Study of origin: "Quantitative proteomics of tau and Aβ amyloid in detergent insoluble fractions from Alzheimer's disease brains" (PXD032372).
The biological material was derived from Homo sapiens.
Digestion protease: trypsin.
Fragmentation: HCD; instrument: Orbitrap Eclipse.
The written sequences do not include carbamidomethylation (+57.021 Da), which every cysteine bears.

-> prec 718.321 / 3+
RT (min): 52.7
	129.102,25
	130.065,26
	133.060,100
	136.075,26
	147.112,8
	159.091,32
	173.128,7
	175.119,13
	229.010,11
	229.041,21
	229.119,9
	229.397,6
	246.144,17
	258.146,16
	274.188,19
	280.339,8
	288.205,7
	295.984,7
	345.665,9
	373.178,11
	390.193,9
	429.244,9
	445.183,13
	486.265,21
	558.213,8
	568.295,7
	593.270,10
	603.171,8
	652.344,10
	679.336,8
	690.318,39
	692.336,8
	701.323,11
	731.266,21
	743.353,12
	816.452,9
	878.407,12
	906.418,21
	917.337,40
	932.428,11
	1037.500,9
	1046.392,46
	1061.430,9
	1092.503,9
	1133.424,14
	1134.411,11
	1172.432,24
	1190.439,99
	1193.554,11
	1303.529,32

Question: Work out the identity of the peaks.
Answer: y1+ +K 147.112, y5+ 593.270, y6+ +P 690.318, y6++ 345.665, y8+ +NQ 932.428, b3+ +RSE 373.178, b4+ +I 486.265, b6+ +PC 743.353, b7+ +Y 906.418, b8+ +W 1092.503, y1-H2O+ 129.102, y2-NH3+ 258.146, immonium Y 136.075, immonium W 159.091

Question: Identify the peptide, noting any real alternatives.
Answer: RSEIPCYWENQPTGCQK
Conf.: 0.99
Alternatives: -

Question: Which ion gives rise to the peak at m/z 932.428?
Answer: The identity of the m/z 932.428 peak is y8+: the last 8 residues (NQPTGCQK), charge 1+.